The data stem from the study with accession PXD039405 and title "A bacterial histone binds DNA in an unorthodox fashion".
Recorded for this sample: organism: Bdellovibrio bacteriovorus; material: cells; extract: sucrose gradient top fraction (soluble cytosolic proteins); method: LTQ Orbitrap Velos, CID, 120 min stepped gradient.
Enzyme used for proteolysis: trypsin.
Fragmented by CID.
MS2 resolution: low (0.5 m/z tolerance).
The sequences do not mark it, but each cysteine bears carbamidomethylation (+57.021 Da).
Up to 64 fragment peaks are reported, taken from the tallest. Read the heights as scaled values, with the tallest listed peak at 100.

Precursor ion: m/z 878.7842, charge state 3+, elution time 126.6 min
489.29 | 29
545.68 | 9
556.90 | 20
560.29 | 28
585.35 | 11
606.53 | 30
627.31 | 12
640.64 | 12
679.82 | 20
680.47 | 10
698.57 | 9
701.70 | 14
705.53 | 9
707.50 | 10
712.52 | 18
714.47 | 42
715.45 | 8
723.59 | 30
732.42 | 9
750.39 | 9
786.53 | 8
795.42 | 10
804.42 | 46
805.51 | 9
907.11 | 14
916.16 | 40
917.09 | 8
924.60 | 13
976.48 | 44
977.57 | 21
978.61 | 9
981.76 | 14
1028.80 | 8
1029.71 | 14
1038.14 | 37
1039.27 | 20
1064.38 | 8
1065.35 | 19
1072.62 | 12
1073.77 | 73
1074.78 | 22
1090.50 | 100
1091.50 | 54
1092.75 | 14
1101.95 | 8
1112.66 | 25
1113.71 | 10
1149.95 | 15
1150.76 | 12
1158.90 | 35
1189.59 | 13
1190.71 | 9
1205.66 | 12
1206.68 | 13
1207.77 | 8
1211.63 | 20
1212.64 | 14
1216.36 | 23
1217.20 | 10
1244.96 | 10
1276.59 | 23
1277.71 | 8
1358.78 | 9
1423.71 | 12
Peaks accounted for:
489.29 y5
560.29 y6 +A
804.42 y8 +PF
976.48 y10 +N(deam)G
1090.50 y11 +N
1189.59 y12 +V
1276.59 y13 +S
1423.71 y14 +F
712.52 y14++
627.31 b5
924.60 b8 +PTV
1112.66 b10 +GM
556.90 b10++
1211.63 b11 +V
606.53 b11++
1358.78 b12 +F
679.82 b12++
723.59 b13++ +S
916.16 b17++
1038.14 b19++ +PF
1073.77 b20++ +A
1101.95 b21++ +G
1158.90 b22++ +L
1216.36 b23++ +D
786.53 y8-H2O
714.47 b13-H2O++
907.11 b17-H2O++
1028.80 b19-H2O++
1064.38 b20-H2O++
805.51 y8 isotope
977.57 y10 isotope
1091.50 y11 isotope
1113.71 b10 isotope
1190.71 y12 isotope
1212.64 b11 isotope
1277.71 y13 isotope
Peptide matches:
1. IRVEEPTVGMVFSVNN(deam)GPFAGLDGK | 0.95
Mods: deamidation on N16
Formula: C117H184N30O37S
Theoretical neutral mass: 2633.3159 Da
Precursor error: +5.6 ppm
Intensity explained: 73%
Backbone bonds with an ion: 14 of 24
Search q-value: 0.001
Source protein: Large ribosomal subunit assembly factor BipA (bipA, A0A150WCS3)
Protein's organism: Bdellovibrio bacteriovorus
Precursor neutral mass: 2633.331 Da